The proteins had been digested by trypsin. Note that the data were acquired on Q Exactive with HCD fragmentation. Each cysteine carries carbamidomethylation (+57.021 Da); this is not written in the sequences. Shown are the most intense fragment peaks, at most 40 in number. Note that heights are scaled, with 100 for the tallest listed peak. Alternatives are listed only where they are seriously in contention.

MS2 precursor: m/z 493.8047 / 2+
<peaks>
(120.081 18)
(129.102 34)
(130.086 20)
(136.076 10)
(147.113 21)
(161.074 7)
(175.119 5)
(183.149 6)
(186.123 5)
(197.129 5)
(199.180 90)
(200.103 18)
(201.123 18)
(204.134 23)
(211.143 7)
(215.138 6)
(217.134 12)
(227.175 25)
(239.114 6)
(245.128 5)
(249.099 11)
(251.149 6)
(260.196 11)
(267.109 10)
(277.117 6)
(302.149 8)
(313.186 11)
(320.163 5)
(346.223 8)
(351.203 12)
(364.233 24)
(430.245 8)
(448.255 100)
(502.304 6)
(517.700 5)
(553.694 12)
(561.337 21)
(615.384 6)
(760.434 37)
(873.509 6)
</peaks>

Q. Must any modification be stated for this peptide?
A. No, none to report.

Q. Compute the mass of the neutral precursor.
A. From (m/z − 1.00728) × 2 we get 985.595 Da.

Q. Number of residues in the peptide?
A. It has 9 residues.

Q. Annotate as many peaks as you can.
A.
147.113  y1 +K
204.134  y2 +G
351.203  y3 +F
448.255  y4 +P
561.337  y5 +L
760.434  y7 +AQ
227.175  b2 +LI
129.102  y1-H2O
130.086  y1-NH3
186.123  y2-H2O
430.245  y4-H2O
199.180  a2
183.149  int(LP-CO)
200.103  int(AQ)
211.143  int(LP)
217.134  int(PF-CO)
245.128  int(PF)
302.149  int(PFG)
313.186  int(IAQ)
120.081  imm(F)

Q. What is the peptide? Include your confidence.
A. LIAQLPFGK [very strong]

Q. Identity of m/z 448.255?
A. The annotation at m/z 448.255 is y4, which stands for the last 4 residues (PFGK), charge 1+.